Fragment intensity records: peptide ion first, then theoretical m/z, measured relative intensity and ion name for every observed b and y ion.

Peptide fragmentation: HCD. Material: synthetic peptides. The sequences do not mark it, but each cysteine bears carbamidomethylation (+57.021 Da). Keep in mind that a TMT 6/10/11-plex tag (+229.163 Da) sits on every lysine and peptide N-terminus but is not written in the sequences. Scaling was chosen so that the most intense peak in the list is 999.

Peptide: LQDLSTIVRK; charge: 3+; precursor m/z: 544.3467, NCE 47
- 266.692;20 = y2^2
- 316.226;20 = y3^2
- 343.254;519 = b1
- 372.768;30 = y4^2
- 376.276;749 = y1
- 423.292;20 = y5^2
- 466.808;30 = y6^2
- 471.313;250 = b2
- 523.350;250 = y7^2
- 532.377;30 = y2
- 580.864;30 = y8^2
- 586.340;999 = b3
- 628.382;30 = b9^2
- 631.445;30 = y3
- 644.893;90 = y9^2
- 699.424;170 = b4
- 744.529;20 = y4
- 786.456;160 = b5
- 845.577;30 = y5
- 887.504;100 = b6
- 932.609;60 = y6
- 1000.588;30 = b7
- 1045.693;40 = y7
- 1160.720;50 = y8
- 1288.779;30 = y9

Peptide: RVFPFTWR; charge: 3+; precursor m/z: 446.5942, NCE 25
- 175.119;559 = y1
- 193.639;260 = b1^2
- 231.627;30 = y3^2
- 243.174;160 = b2^2
- 316.708;450 = b3^2
- 353.687;420 = y5^2
- 361.198;100 = y2
- 365.234;130 = b4^2
- 438.768;210 = b5^2
- 462.246;400 = y3
- 489.292;649 = b6^2
- 582.332;480 = b7^2
- 609.314;360 = y4
- 632.408;70 = b3
- 706.367;999 = y5
- 853.436;130 = y6
- 952.504;50 = y7
- 977.577;150 = b6

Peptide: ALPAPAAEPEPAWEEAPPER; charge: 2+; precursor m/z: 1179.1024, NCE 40
- 175.119;130 = y1
- 301.207;999 = b1
- 304.162;10 = y2
- 401.214;30 = y3
- 414.291;569 = b2
- 498.267;260 = y4
- 511.344;70 = b3
- 569.304;220 = y5
- 582.381;120 = b4
- 698.347;70 = y6
- 750.471;30 = b6
- 821.508;30 = b7
- 827.389;30 = y7
- 950.551;40 = b8
- 1013.469;30 = y8
- 1084.506;20 = y9
- 1176.646;20 = b10
- 1181.559;260 = y10
- 1310.601;10 = y11
- 1407.654;220 = y12
- 1536.697;30 = y13
- 1607.734;20 = y14
- 1775.823;50 = y16
- 1943.913;60 = y18

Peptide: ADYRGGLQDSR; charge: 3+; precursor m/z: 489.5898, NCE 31
- 175.119;50 = y1
- 262.151;789 = y2
- 301.207;20 = b1
- 368.203;40 = b4^2
- 377.178;20 = y3
- 416.234;719 = b2
- 481.766;20 = b7^2
- 505.237;30 = y4
- 526.268;999 = y9^2
- 545.796;30 = b8^2
- 579.298;20 = b3
- 603.309;979 = b9^2
- 646.825;40 = b10^2
- 675.342;20 = y6
- 732.363;70 = y7

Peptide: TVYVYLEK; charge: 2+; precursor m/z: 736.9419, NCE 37
- 331.218;959 = b1
- 376.276;899 = y1
- 430.286;919 = b2
- 505.318;490 = y2
- 593.350;999 = b3
- 618.402;509 = y3
- 692.418;779 = b4
- 781.466;769 = y4
- 855.481;450 = b5
- 880.534;290 = y5
- 968.565;210 = b6
- 1043.597;370 = y6
- 1097.608;160 = b7
- 1142.666;160 = y7

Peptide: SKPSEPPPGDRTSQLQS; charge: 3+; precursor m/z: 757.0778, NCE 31
- 337.734;100 = b2^2
- 494.297;999 = b5^2
- 542.824;400 = b6^2
- 593.297;100 = y11^2
- 641.823;400 = y12^2
- 725.901;100 = b10^2
- 987.588;300 = b5
- 1088.533;200 = y10
- 1185.586;200 = y11
- 1282.639;500 = y12

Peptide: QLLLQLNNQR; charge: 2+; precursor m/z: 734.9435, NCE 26
- 175.119;395 = y1
- 303.178;83 = y2
- 358.229;978 = b1
- 417.220;104 = y3
- 471.313;583 = b2
- 531.263;166 = y4
- 584.397;999 = b3
- 644.347;250 = y5
- 697.481;583 = b4
- 772.406;354 = y6
- 825.540;583 = b5
- 885.490;749 = y7
- 938.624;270 = b6
- 998.574;687 = y8
- 1052.667;208 = b7
- 1111.658;874 = y9
- 1166.709;146 = b8
- 1294.768;187 = b9

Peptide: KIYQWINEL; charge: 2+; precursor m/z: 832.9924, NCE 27
- 261.145;20 = y2
- 375.187;70 = y3
- 488.271;20 = y4
- 496.321;160 = b4^2
- 589.360;480 = b5^2
- 645.902;799 = b6^2
- 674.351;40 = y5
- 700.512;40 = b2
- 702.924;519 = b7^2
- 767.445;999 = b8^2
- 802.409;10 = y6
- 863.576;50 = b3
- 991.634;110 = b4
- 1177.713;70 = b5
- 1290.797;110 = b6
- 1404.840;10 = b7

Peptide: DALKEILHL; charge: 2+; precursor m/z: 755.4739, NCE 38
- 269.161;599 = y2
- 345.197;160 = b1
- 382.245;110 = y3
- 416.234;100 = b2
- 443.792;50 = b4^2
- 495.329;20 = y4
- 508.313;679 = b5^2
- 529.318;70 = b3
- 564.855;899 = b6^2
- 583.379;30 = y8^2
- 621.397;999 = b7^2
- 689.927;539 = b8^2
- 886.576;80 = b4
- 981.629;50 = y6
- 1015.619;250 = b5
- 1094.714;40 = y7
- 1128.703;200 = b6
- 1165.751;50 = y8
- 1241.787;220 = b7

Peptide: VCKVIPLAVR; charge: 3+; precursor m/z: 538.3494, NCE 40
- 175.119;689 = y1
- 274.187;40 = y2
- 329.239;150 = b1
- 345.224;50 = y3
- 423.767;330 = b3^2
- 458.309;30 = y4
- 473.301;689 = b4^2
- 489.269;60 = b2
- 529.843;999 = b5^2
- 555.361;440 = y5
- 562.889;40 = y8^2
- 578.370;80 = b6^2
- 634.912;350 = b7^2
- 642.905;250 = y9^2
- 668.445;140 = y6
- 670.430;190 = b8^2
- 719.965;60 = b9^2
- 767.514;110 = y7
- 846.527;20 = b3
- 945.596;50 = b4
- 1058.680;50 = b5
- 1284.802;40 = y9

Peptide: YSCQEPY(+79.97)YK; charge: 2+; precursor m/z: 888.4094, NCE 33
- 376.276;200 = y1
- 393.234;210 = b1
- 440.214;20 = y4^2
- 480.266;100 = b2
- 539.339;80 = y2
- 640.296;90 = b3
- 768.355;140 = b4
- 782.369;20 = y3
- 879.422;999 = y4
- 897.397;470 = b5
- 994.450;10 = b6
- 1237.480;20 = b7
- 1296.553;20 = y7
- 1383.585;80 = y8
- 1400.543;30 = b8

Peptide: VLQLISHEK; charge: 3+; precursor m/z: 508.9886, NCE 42
- 321.692;340 = y3^2
- 329.239;330 = b1
- 365.208;130 = y4^2
- 376.276;500 = y1
- 421.750;10 = y5^2
- 442.323;480 = b2
- 505.318;659 = y2
- 570.381;999 = b3
- 642.377;170 = y3
- 683.465;400 = b4
- 729.409;260 = y4
- 796.549;70 = b5
- 842.493;40 = y5
- 883.581;50 = b6